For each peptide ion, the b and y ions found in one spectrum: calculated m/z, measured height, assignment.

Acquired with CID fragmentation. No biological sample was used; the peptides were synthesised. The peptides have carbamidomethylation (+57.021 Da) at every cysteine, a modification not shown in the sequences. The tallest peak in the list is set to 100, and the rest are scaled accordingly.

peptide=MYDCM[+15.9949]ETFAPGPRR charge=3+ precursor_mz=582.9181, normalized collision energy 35
(175.119 1) = y(1)
(243.151 1) = y(4)++
(295.111 6) = b(2)
(327.196 2) = y(6)++
(331.220 1) = y(2)
(400.730 1) = y(7)++
(410.138 2) = b(3)
(428.273 1) = y(3)
(451.254 3) = y(8)++
(485.294 4) = y(4)
(515.775 3) = y(9)++
(582.347 1) = y(5)
(589.293 1) = y(10)++
(653.384 1) = y(6)
(669.308 16) = y(11)++
(726.822 100) = y(12)++
(786.818 1) = b(13)++
(800.453 1) = y(7)
(808.353 43) = y(13)++
(846.247 1) = b(6)
(901.500 1) = y(8)
(947.294 1) = b(7)
(1030.543 1) = y(9)
(1094.363 1) = b(8)
(1165.400 1) = b(9)
(1262.453 1) = b(10)

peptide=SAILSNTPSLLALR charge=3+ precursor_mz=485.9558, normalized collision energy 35
(144.605 1) = y(2)++
(159.076 85) = b(2)
(175.119 7) = y(1)
(180.124 1) = y(3)++
(236.666 13) = y(4)++
(272.160 100) = b(3)
(288.203 17) = y(2)
(293.208 9) = y(5)++
(359.240 51) = y(3)
(385.245 63) = b(4)
(385.250 63) = y(7)++
(435.774 19) = y(8)++
(472.277 55) = b(5)
(472.324 55) = y(4)
(492.795 2) = y(9)++
(536.311 8) = y(10)++
(586.320 37) = b(6)
(592.854 16) = y(11)++
(649.396 80) = y(12)++
(672.440 38) = y(6)
(687.367 2) = b(7)
(769.493 8) = y(7)
(784.420 2) = b(8)
(870.541 1) = y(8)
(871.452 1) = b(9)
(984.536 1) = b(10)
(984.584 1) = y(9)
(1071.616 1) = y(10)
(1097.620 1) = b(11)
(1168.657 1) = b(12)

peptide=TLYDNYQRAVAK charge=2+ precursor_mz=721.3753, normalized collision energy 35
(215.139 6) = b(2)
(218.150 12) = y(2)
(317.218 5) = y(3)
(336.711 1) = y(6)++
(378.202 2) = b(3)
(388.255 6) = y(4)
(418.243 1) = y(7)++
(475.264 46) = y(8)++
(493.229 9) = b(4)
(527.751 9) = b(8)++
(532.778 14) = y(9)++
(544.357 17) = y(5)
(563.270 23) = b(9)++
(607.272 4) = b(5)
(612.804 5) = b(10)++
(614.309 100) = y(10)++
(648.323 4) = b(11)++
(670.852 12) = y(11)++
(672.415 17) = y(6)
(770.336 3) = b(6)
(835.478 13) = y(7)
(898.394 1) = b(7)
(949.521 46) = y(8)
(1054.495 9) = b(8)
(1064.548 24) = y(9)
(1125.532 19) = b(9)
(1224.601 81) = b(10)
(1227.612 23) = y(10)
(1295.638 43) = b(11)
(1340.696 1) = y(11)